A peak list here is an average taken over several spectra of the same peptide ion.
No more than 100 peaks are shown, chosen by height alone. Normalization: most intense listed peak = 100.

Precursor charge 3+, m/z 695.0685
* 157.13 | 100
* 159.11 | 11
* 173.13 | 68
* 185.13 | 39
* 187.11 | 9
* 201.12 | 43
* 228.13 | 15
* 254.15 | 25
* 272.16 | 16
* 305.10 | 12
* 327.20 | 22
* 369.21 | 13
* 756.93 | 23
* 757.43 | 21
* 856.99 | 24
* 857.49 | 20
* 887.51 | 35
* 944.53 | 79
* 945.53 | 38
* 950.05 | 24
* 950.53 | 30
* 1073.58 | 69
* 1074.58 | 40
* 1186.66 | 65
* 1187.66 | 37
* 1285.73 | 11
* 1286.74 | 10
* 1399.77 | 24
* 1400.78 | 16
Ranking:
* AISVTVLNVIEGPVFRPGSK	99%
Modified residues: none
Cleavages seen: 10 of 19
Taxon: Homo sapiens
Assigned peaks:
157.13  a2
159.11  internal SV-CO
173.13  internal IS-CO
185.13  b2
187.11  internal SV
201.12  internal IS
228.13  internal LN
254.15  b3-H2O
272.16  b3
327.20  internal VLN
756.93  y14++
757.43  y14++ M+1
856.99  y16++
857.49  y16++ M+1
887.51  y8
944.53  y9
945.53  y9 M+1
950.05  y18++
950.53  y18++ M+1
1073.58  y10
1074.58  y10 M+1
1186.66  y11
1187.66  y11 M+1
1285.73  y12
1286.74  y12 M+1
1399.77  y13
1400.78  y13 M+1

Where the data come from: The sample material stems from Homo sapiens. Ions fragmented via HCD.